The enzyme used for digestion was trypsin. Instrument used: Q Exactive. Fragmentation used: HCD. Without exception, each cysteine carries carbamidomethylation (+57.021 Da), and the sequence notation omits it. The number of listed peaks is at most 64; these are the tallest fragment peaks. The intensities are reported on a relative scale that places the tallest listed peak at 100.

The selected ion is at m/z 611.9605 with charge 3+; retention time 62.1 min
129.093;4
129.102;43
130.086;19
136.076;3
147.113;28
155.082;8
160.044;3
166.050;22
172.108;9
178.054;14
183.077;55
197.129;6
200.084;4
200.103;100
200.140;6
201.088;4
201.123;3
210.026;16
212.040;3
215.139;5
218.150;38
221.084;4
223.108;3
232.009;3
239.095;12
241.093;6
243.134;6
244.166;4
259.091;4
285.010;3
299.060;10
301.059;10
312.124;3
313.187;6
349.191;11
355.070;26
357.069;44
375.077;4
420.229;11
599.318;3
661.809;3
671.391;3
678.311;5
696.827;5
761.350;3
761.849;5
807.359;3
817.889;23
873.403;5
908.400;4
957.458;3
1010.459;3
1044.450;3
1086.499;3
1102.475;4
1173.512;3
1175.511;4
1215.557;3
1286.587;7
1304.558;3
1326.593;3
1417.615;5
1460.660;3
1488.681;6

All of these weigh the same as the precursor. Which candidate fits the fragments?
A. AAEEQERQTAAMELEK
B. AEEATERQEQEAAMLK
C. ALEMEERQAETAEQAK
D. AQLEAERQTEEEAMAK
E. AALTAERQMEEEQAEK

D (AQLEAERQTEEEAMAK).

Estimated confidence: very high, 99%
Ions assigned: 200.103 [b(2)], 183.077 [b(2)-NH3], 129.102 [y(1)-H2O], 218.150 [y(2)], 147.113 [y(1)], 817.889 [y(14)++], 130.086 [y(1)-NH3], 420.229 [y(4)], 349.191 [y(3)], 172.108 [a(2)], 243.134 [int LE], 200.140 [y(2)-H2O], 313.187 [b(3)], 215.139 [int LE-CO], 761.849 [y(13)++ M+1], 696.827 [y(12)++], 678.311 [y(6)], 873.403 [y(15)-NH3++], 201.088 [int EA], 259.091 [int EE], 908.400 [y(8)], 201.123 [y(2)-NH3], 761.350 [y(13)++], 807.359 [y(7)]